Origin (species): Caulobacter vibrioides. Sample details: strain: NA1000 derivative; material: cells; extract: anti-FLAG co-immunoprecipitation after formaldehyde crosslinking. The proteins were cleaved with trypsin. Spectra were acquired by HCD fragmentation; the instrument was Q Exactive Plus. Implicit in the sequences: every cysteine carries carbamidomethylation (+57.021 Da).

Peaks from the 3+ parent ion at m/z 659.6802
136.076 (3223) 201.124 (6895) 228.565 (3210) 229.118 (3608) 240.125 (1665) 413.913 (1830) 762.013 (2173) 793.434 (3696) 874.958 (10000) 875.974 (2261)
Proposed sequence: VEYGNVIVDLGRGEGIMR (60%)
Measured neutral mass: 1976.019 Da
Peak labels:
mz,ion
874.958,y16(2+)
201.124,a2
793.434,y15(2+)
229.118,b2
136.076,immonium Y